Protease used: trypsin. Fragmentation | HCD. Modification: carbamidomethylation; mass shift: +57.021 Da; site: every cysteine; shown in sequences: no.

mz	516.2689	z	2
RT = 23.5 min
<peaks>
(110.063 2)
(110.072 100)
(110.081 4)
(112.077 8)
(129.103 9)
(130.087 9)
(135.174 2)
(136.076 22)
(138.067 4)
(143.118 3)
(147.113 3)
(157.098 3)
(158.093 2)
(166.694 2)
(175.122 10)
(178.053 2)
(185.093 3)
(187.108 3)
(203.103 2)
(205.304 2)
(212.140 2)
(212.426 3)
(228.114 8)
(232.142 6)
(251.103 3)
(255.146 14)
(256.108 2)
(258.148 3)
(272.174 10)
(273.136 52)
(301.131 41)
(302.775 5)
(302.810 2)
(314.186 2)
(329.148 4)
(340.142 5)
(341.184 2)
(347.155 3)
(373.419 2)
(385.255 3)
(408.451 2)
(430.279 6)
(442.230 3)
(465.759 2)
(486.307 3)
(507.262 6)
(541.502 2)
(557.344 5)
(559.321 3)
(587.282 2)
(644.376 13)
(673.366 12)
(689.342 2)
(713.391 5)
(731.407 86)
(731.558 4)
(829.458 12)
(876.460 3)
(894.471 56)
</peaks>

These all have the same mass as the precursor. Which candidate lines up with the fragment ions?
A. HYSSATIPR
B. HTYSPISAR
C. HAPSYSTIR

A

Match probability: 99%
Fragment annotation: [(175.122, "y1"), (272.174, "y2"), (385.255, "y3"), (486.307, "y4"), (557.344, "y5"), (644.376, "y6"), (731.407, "y7"), (894.471, "y8"), (301.131, "b2"), (158.093, "y1-NH3"), (255.146, "y2-NH3"), (713.391, "y7-H2O"), (876.460, "y8-H2O"), (273.136, "a2"), (507.262, "parent-H2O²⁺"), (251.103, "internal YS"), (110.072, "Imm-H"), (136.076, "Imm-Y")]